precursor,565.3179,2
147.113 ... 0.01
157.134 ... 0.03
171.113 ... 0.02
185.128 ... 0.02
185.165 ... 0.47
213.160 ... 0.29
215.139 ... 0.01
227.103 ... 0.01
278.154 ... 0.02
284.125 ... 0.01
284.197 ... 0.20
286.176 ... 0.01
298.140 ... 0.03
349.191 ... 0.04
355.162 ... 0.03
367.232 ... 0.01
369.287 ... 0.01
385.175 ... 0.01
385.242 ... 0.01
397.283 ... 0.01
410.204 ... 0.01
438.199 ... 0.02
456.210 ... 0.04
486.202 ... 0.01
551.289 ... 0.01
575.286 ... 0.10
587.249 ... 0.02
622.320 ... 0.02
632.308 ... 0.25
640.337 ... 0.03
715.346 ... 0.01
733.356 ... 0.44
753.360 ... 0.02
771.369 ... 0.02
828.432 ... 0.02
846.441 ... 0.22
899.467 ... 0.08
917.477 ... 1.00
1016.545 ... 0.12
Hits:
* IVALTGPEAMK (0.99)
Chemical formula: C50H88N12O15S
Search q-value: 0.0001
Order taken from the database: P7-E8
Peak identities:
| m/z | ion |
|---|---|
| 147.113 | y1 |
| 278.154 | y2 |
| 349.191 | y3 |
| 575.286 | y5 |
| 632.308 | y6 |
| 733.356 | y7 |
| 846.441 | y8 |
| 917.477 | y9 |
| 1016.545 | y10 |
| 213.160 | b2 |
| 284.197 | b3 |
| 397.283 | b4 |
| 715.346 | y7-H2O |
| 828.432 | y8-H2O |
| 899.467 | y9-H2O |
| 185.165 | a2 |
| 369.287 | a4 |
| 157.134 | internal-AL-CO |
| 171.113 | internal-VA |
| 185.128 | internal-AL |
| 215.139 | internal-LT |
| 227.103 | internal-PE |
| 284.125 | internal-GPE |
| 286.176 | internal-ALT |
| 298.140 | internal-PEA |
| 355.162 | internal-GPEA |
| 385.175 | internal-TGPE |
| 385.242 | internal-VALT |

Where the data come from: Species listed for the study: Spodoptera frugiperda and Trichoplusia ni. Recorded for this sample: strain: High Five; material: cells; extract: tryptic peptides, high pH reversed-phase prefractionated; method: MaxQuant Andromeda peak list, HCD FTMS. Proteolytic enzyme: trypsin. Fragment peaks have been charge-reduced to 1+ wherever their charge could be determined.